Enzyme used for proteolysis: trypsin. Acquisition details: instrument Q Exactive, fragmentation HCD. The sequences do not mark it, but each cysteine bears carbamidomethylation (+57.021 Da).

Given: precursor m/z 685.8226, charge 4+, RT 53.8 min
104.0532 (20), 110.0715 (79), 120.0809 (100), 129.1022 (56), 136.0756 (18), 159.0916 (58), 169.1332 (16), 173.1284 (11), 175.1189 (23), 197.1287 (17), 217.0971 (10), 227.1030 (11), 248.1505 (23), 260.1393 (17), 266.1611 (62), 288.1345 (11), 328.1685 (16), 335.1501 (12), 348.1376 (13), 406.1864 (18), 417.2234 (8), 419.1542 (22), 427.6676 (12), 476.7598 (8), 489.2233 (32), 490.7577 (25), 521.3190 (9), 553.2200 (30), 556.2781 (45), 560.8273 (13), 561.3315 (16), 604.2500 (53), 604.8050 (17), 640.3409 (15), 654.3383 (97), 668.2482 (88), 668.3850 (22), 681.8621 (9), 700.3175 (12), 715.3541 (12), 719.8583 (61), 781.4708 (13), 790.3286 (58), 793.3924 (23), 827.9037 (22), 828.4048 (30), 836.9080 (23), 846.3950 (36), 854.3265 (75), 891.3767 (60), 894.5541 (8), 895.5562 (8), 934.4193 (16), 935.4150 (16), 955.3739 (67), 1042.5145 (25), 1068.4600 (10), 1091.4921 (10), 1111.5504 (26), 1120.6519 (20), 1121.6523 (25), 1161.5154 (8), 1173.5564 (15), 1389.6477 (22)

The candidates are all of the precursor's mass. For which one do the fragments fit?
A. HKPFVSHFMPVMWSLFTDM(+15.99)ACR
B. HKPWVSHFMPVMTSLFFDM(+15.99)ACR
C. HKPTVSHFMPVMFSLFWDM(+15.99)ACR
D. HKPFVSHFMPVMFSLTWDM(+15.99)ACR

(D)

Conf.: 0.99
Assigned peaks:
175.1189 y1
335.1501 y2
406.1864 y3
553.2200 y4
668.2482 y5
854.3265 y6
427.6676 y6++
955.3739 y7
1068.4600 y8
266.1611 b2
417.2234 b7++
490.7577 b8++
1111.5504 b9
556.2781 b9++
604.8050 b10++
654.3383 b11++
719.8583 b12++
793.3924 b13++
836.9080 b14++
489.2233 y4-CH4SO
604.2500 y5-CH4SO
790.3286 y6-CH4SO
419.1542 y6-NH3++
891.3767 y7-CH4SO
1091.4921 y9-CH4SO
248.1505 b2-H2O
827.9037 b14-H2O++
169.1332 internal PV-CO
197.1287 internal PV
260.1393 internal TW-CO
288.1345 internal TW
328.1685 internal MPV
715.3541 internal PFVSHF
104.0532 imm M
110.0715 imm H
120.0809 imm F
159.0916 imm W
828.4048 b14-H2O++ M+1